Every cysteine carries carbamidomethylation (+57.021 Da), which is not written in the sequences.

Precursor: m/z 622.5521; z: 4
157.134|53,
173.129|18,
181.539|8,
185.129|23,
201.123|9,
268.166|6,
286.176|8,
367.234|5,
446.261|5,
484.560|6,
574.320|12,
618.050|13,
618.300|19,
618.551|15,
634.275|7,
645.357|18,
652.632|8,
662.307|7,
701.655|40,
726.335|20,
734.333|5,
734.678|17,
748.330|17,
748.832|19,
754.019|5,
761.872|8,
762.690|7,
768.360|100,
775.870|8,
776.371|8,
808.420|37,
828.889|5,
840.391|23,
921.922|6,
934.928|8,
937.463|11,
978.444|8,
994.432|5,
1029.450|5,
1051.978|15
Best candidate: AITVFSPDGHLFQVEYAQEAVK plus a calcium ion in place of two protons (+37.947 Da), site not determined
Estimated probability: 90%
Runners-up: none
Measured neutral mass: 2486.179 Da
Fragment annotation: a2 (157.134), TV-CO internal (173.129), b2 (185.129), TV internal (201.123), b3-H2O (268.166), b3 (286.176), b4-H2O (367.234), y4 (446.261), y5 (574.320), p-H2O⁴⁺ (618.050), p-NH3⁴⁺ (618.300), p-NH3⁴⁺ M+1 (618.551), y6 (645.357), y17³⁺ (652.632), b12²⁺ (662.307), y18³⁺ (701.655), b13²⁺ (726.335), y19³⁺ (734.678), y20³⁺ (768.360), b14²⁺ (775.870), b14²⁺ M+1 (776.371), y7 (808.420), b15²⁺ (840.391), b16²⁺ (921.922), y16²⁺ (934.928), y8 (937.463), y17²⁺ (978.444), y18²⁺ (1051.978)

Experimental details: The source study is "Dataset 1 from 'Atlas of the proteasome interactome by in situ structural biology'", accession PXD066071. Biological source: Homo sapiens. Sample details: treatment: in situ SDA crosslinking with UV; fraction: SEC fraction 5. The protease here was trypsin. The data come from Orbitrap Eclipse.